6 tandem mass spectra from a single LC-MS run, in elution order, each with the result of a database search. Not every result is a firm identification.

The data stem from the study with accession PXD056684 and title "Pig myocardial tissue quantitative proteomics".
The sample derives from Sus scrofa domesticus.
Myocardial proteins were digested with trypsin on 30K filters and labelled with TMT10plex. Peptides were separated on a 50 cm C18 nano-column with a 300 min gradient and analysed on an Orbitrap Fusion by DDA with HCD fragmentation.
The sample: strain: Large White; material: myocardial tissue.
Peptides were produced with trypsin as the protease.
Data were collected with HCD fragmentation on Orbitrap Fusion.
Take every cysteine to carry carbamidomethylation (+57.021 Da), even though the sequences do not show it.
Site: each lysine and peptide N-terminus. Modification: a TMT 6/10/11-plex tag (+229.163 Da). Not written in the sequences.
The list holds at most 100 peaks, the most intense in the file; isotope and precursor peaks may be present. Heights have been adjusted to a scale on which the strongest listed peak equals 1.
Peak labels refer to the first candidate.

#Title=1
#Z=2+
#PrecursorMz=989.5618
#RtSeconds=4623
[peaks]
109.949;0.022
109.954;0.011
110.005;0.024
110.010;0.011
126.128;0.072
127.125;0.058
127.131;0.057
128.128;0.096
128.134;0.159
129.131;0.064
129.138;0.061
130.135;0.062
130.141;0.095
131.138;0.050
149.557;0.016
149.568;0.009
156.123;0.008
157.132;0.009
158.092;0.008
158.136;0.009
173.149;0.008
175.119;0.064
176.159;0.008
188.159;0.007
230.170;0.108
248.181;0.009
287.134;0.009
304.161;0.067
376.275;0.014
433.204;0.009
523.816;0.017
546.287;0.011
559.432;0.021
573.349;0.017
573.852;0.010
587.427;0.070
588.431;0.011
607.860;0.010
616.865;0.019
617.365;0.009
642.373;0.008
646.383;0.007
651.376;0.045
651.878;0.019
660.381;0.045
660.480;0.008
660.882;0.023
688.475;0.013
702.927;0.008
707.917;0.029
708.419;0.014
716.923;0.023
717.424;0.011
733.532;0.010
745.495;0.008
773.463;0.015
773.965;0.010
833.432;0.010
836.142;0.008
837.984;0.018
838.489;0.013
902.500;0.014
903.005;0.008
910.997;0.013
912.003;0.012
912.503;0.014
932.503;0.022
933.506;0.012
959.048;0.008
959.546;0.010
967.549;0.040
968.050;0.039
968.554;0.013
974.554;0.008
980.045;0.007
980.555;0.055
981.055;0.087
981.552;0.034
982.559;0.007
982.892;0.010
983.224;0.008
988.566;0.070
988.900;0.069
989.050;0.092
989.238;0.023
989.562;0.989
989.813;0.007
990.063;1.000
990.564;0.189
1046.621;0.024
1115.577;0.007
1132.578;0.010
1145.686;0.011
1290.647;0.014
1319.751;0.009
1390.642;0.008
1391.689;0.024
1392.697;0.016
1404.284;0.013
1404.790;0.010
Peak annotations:
175.12 → y1 +R
304.16 → y2 +E
433.20 → y3 +E
546.29 → y4 +L
833.43 → y7 +SSI
932.50 → y8 +V
1132.58 → y10 +AE
1290.65 → y12 +GT
1391.69 → y13 +T
587.43 → b1 +K
688.48 → b2 +T
745.50 → b3 +G
1046.62 → b6 +TAE
1145.69 → b7 +V
573.35 → b7^2+
616.87 → b8^2+ +S
1319.75 → b9 +S
660.38 → b9^2+
716.92 → b10^2+ +I
773.46 → b11^2+ +L
837.98 → b12^2+ +E
902.50 → b13^2+ +E
158.09 → y1-NH3
287.13 → y2-NH3
607.86 → b8-H2O^2+
651.38 → b9-H2O^2+
707.92 → b10-H2O^2+
559.43 → a1
660.48 → a2
980.56 → p-H2O^2+
981.06 → p-NH3^2+
989.56 → p^2+
230.17 → whole tag
126.13 → tag reporter
127.13 → tag reporter
127.13 → tag reporter
128.13 → tag reporter
128.13 → tag reporter
129.13 → tag reporter
129.14 → tag reporter
130.14 → tag reporter
130.14 → tag reporter
131.14 → tag reporter
573.85 → b7^2+ M+1
588.43 → b1 M+1
617.37 → b8^2+ M+1
651.88 → b9-H2O^2+ M+1
660.88 → b9^2+ M+1
708.42 → b10-H2O^2+ M+1
717.42 → b10^2+ M+1
773.97 → b11^2+ M+1
838.49 → b12^2+ M+1
903.01 → b13^2+ M+1
933.51 → y8 M+1
981.55 → p-NH3^2+ M+1
990.06 → p^2+ M+1
990.56 → p^2+ M+2
1392.70 → y13 M+1
Possible identities:
  KTGTAEVSSILEER	99%

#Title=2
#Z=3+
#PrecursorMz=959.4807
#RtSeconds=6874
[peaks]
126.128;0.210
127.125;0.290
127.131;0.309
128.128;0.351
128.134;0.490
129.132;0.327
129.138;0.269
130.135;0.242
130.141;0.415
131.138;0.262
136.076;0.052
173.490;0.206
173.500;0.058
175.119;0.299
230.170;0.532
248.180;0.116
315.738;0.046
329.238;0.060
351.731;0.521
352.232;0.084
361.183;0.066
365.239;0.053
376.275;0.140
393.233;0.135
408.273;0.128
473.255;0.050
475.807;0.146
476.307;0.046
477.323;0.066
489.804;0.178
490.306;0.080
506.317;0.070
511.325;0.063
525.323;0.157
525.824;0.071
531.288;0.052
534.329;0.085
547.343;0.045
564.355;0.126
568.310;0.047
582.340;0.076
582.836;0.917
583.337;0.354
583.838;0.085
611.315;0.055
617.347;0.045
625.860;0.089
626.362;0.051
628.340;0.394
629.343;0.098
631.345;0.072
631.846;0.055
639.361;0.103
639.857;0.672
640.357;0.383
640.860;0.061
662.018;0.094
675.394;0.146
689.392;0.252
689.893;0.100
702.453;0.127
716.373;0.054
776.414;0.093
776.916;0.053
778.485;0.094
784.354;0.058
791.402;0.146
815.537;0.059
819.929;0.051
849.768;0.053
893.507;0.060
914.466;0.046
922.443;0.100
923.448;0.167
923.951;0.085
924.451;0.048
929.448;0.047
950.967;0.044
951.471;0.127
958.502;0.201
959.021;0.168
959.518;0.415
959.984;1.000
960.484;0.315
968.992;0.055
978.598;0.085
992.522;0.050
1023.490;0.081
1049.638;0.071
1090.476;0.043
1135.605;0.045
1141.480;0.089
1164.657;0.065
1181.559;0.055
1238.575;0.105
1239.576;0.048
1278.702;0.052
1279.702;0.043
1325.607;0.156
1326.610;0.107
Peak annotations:
175.12 → y1 +R
361.18 → y3 +AD
531.29 → y5 +GI
628.34 → y6 +P
791.40 → y7 +Y
922.44 → y8 +M
1023.49 → y9 +T
1181.56 → y11 +GT
1238.58 → y12 +G
702.45 → b2 +KD
351.73 → b2^2+
815.54 → b3 +L
408.27 → b3^2+
978.60 → b4 +Y
489.80 → b4^2+
1049.64 → b5 +A
525.32 → b5^2+
582.34 → b6^2+ +N
639.36 → b7^2+ +N
819.93 → b10^2+ +VM[+15.9949]S[+27.9949]
611.32 → y6-NH3
968.99 → b14-H2O^2+
136.08 → Imm-Y
230.17 → whole tag
126.13 → tag reporter
127.13 → tag reporter
127.13 → tag reporter
128.13 → tag reporter
128.13 → tag reporter
129.13 → tag reporter
129.14 → tag reporter
130.14 → tag reporter
130.14 → tag reporter
131.14 → tag reporter
352.23 → b2^2+ M+1
490.31 → b4^2+ M+1
525.82 → b5^2+ M+1
629.34 → y6 M+1
1239.58 → y12 M+1
Possible identities:
  KDLYANNVM[+15.9949]S[+27.9949]GGTTMYPGIADR	55%
  other	45%

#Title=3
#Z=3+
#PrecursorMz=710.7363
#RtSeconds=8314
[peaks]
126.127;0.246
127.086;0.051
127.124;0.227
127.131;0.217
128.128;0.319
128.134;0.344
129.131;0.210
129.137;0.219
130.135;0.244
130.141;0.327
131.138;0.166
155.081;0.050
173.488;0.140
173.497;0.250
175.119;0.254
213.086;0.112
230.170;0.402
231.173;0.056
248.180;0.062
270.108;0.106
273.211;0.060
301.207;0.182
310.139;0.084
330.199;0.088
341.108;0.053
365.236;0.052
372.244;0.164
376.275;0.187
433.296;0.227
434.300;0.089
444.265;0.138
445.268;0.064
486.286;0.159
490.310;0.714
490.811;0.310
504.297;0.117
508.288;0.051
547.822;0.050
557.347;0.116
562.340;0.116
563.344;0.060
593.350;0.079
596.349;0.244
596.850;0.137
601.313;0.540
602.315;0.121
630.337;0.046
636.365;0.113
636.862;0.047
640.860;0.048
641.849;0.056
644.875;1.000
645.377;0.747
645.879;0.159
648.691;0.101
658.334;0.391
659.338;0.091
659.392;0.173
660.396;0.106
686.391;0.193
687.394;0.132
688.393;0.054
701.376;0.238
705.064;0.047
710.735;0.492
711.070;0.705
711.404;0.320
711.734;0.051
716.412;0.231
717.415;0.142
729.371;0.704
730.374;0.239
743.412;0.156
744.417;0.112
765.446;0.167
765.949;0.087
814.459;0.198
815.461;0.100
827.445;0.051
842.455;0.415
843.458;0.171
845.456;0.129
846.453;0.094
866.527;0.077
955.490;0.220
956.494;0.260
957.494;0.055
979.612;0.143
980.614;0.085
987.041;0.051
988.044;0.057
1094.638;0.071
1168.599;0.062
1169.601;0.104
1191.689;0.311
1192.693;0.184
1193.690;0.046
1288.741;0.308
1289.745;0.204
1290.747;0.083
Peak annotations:
376.28 → y1 +K
433.30 → y2 +G
562.34 → y3 +E
659.39 → y4 +P
330.20 → y4^2+
716.41 → y5 +G
845.46 → y6 +E
630.34 → y10^2+
444.27 → b2 +VD
557.35 → b3 +I
686.39 → b4 +E
827.45 → y6-H2O
230.17 → whole tag
126.13 → tag reporter
127.12 → tag reporter
127.13 → tag reporter
128.13 → tag reporter
128.13 → tag reporter
129.13 → tag reporter
129.14 → tag reporter
130.14 → tag reporter
130.14 → tag reporter
131.14 → tag reporter
231.17 → whole tag M+1
434.30 → y2 M+1
445.27 → b2 M+1
563.34 → y3 M+1
660.40 → y4 M+1
687.39 → b4 M+1
688.39 → b4 M+2
717.42 → y5 M+1
846.45 → y6 M+1
Possible identities:
  VDIEALDVSLEGPEGK selected as M+1	90%

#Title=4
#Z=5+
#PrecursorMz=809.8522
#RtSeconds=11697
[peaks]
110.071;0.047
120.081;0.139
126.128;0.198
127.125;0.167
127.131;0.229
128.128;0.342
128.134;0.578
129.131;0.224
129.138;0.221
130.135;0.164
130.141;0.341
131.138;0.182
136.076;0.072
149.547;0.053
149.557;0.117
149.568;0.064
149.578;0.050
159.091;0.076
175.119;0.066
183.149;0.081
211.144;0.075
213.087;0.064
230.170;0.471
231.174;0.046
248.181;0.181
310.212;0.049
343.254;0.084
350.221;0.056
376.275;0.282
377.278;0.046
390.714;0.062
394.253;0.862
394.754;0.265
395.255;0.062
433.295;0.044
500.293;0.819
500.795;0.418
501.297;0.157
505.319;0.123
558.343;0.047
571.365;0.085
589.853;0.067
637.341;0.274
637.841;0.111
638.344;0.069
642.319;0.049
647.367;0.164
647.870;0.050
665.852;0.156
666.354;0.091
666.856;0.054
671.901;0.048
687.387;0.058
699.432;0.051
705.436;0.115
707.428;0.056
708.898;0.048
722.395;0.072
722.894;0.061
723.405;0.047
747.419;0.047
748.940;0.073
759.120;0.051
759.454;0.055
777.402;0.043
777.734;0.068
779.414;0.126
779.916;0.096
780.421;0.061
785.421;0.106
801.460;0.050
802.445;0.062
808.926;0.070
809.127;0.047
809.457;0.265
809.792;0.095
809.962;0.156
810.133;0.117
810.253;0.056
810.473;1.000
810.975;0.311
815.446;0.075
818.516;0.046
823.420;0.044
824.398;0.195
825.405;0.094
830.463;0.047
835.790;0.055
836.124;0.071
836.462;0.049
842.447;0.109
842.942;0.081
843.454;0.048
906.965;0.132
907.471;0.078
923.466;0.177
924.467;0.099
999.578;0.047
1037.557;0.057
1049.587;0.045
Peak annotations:
376.28 → y1 +K
394.25 → y5^2+
999.58 → y7 +PD
500.29 → y7^2+
759.12 → y16^3+
637.34 → b9^2+
665.85 → b10^2+ +G
722.40 → b11^2+ +L
779.41 → b12^2+ +N
747.42 → b16^3+
699.43 → y4-NH3
350.22 → y4-NH3^2+
136.08 → Imm-Y
159.09 → Imm-W
230.17 → whole tag
126.13 → tag reporter
127.13 → tag reporter
127.13 → tag reporter
128.13 → tag reporter
128.13 → tag reporter
129.13 → tag reporter
129.14 → tag reporter
130.14 → tag reporter
130.14 → tag reporter
131.14 → tag reporter
231.17 → whole tag M+1
377.28 → y1 M+1
394.75 → y5^2+ M+1
395.26 → y5^2+ M+2
500.80 → y7^2+ M+1
501.30 → y7^2+ M+2
637.84 → b9^2+ M+1
638.34 → b9^2+ M+2
666.35 → b10^2+ M+1
666.86 → b10^2+ M+2
722.89 → b11^2+ M+1
759.45 → y16^3+ M+1
779.92 → b12^2+ M+1
780.42 → b12^2+ M+2
Possible identities:
  SRPTSITWDGLNPDKLYTLVLTDPDAPSRK selected as M+1	90%

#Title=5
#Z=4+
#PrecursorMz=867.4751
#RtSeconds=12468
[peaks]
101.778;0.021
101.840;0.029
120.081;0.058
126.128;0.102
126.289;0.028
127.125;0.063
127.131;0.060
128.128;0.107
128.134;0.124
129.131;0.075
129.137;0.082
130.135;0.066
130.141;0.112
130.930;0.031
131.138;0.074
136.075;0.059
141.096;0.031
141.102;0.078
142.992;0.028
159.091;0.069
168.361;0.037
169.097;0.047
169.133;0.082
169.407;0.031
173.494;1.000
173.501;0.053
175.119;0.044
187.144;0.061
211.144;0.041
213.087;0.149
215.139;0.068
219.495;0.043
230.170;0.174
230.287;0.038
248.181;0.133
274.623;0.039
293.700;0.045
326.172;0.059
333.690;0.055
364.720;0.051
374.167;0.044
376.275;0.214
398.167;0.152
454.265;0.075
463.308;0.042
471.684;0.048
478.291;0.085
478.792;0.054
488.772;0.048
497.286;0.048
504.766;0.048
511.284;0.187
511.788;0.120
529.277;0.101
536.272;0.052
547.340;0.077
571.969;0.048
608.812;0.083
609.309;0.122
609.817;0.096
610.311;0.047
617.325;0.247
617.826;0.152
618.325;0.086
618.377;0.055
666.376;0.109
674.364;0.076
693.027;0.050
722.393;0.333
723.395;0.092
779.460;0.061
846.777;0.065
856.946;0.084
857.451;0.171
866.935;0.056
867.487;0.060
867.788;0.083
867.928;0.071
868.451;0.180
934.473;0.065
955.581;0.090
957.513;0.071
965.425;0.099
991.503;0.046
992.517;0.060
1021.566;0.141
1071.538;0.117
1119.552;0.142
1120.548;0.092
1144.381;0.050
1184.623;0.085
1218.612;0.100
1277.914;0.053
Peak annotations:
376.28 → y1 +K
547.34 → y3 +GN
618.38 → y4 +A
1071.54 → y9
536.27 → y9^2+
1184.62 → y10 +I
856.95 → y15^2+
666.38 → b4
333.69 → b4^2+
779.46 → b5 +L
454.27 → b7^2+ +AG
1021.57 → b8 +N
511.28 → b8^2+
617.33 → b10^2+ +PD
608.81 → b10-NH3^2+
326.17 → int. PDL
529.28 → int. PAFNV
120.08 → Imm-F
230.17 → whole tag
126.13 → tag reporter
127.13 → tag reporter
127.13 → tag reporter
128.13 → tag reporter
128.13 → tag reporter
129.13 → tag reporter
129.14 → tag reporter
130.14 → tag reporter
130.14 → tag reporter
131.14 → tag reporter
511.79 → b8^2+ M+1
609.31 → b10-NH3^2+ M+1
609.82 → b10-NH3^2+ M+2
617.83 → b10^2+ M+1
618.33 → b10^2+ M+2
857.45 → y15^2+ M+1
Possible identities:
  HIADLAGNPDLVLPVPAFNVIN[+0.9840]GGSHAGNK	75%
  other	25%

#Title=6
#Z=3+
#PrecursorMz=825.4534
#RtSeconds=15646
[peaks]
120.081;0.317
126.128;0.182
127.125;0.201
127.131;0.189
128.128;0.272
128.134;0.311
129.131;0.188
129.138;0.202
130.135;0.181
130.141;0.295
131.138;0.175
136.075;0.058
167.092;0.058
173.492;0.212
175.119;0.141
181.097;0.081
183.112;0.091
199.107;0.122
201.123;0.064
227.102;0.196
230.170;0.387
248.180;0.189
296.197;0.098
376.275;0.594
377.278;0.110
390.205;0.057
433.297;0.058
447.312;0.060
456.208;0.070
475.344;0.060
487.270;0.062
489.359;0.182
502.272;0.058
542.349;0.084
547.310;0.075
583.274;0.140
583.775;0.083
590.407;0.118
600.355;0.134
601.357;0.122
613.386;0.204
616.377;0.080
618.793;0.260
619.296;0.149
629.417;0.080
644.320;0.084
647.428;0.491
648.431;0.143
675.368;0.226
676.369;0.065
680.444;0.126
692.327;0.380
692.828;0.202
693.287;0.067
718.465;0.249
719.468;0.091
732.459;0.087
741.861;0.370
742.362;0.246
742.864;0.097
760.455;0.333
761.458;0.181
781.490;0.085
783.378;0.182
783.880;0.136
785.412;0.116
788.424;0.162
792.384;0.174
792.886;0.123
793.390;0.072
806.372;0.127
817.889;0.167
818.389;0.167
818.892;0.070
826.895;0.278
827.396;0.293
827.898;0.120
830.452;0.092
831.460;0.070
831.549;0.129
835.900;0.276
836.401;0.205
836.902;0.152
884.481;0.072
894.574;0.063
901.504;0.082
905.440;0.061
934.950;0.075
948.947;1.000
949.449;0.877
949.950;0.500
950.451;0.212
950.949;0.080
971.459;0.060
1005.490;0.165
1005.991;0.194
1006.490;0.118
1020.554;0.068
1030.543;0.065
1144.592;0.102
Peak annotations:
175.12 → y1 +R
390.21 → y3 +QS
616.38 → y5 +LL
788.42 → y7 +GD
901.50 → y8 +I
1030.54 → y9 +E
1144.59 → y10 +N
542.35 → b4
613.39 → b5 +A
760.46 → b6 +F
884.48 → y8-NH3
732.46 → a6
120.08 → Imm-F
230.17 → whole tag
126.13 → tag reporter
127.13 → tag reporter
127.13 → tag reporter
128.13 → tag reporter
128.13 → tag reporter
129.13 → tag reporter
129.14 → tag reporter
130.14 → tag reporter
130.14 → tag reporter
131.14 → tag reporter
761.46 → b6 M+1
Possible identities:
  VGVGAFPTEQINEIGDLLQSR selected as M+2	90%